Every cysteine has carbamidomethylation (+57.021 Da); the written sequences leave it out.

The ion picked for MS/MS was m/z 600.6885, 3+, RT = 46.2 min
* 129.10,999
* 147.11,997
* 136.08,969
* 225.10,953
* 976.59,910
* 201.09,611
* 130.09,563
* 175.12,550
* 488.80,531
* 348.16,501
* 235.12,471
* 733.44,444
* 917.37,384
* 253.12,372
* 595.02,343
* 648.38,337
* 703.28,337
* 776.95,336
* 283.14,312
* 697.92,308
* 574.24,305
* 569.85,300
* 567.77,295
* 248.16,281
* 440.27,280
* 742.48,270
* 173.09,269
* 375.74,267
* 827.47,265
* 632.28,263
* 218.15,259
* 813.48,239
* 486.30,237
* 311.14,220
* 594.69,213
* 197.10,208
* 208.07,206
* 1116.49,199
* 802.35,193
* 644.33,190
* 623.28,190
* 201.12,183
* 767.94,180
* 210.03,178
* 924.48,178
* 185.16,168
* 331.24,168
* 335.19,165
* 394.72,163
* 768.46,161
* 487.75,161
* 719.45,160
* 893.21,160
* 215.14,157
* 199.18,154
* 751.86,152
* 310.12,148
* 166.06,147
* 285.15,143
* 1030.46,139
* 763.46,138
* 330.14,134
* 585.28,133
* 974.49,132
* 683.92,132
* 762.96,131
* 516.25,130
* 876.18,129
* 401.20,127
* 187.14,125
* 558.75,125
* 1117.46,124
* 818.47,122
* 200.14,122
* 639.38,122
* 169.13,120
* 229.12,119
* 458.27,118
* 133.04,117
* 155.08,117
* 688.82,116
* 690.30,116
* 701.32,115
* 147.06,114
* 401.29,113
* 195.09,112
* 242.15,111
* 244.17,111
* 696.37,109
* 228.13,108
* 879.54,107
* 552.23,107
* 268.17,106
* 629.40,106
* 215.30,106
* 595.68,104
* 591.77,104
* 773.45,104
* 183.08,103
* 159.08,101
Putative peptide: RVPLAGRPLFTSVASTK (confidence 90%)
Chemical formula: C81H138N24O22; Matched intensity: 26%; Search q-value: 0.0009; Neutral mass: 1799.044 Da
Fragment assignments: [(129.10, "y1-H2O"), (147.11, "y1"), (130.09, "y1-NH3"), (733.44, "b14++"), (595.02, "parent-NH3+++"), (648.38, "b12++"), (776.95, "b15++"), (697.92, "b13++"), (248.16, "y2"), (375.74, "b7++"), (827.47, "b16++"), (813.48, "y16-H2O++"), (594.69, "parent-H2O+++"), (767.94, "b15-H2O++"), (335.19, "y3"), (818.47, "b16-H2O++"), (639.38, "b12-H2O++"), (242.15, "internal LAG")]

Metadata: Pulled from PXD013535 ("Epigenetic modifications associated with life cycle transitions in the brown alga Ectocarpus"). Species: Ectocarpus siliculosus. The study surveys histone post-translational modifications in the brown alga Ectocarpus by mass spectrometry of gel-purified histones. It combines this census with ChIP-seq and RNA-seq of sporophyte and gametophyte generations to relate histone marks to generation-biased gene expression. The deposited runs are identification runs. The sample: strain: Ec32; material: histones from isolated nuclei; extract: acid-extracted histones, SDS-PAGE gel band, protease digest. Proteolysis: trypsin. Instrument: Q Exactive HF-X; fragmentation: HCD.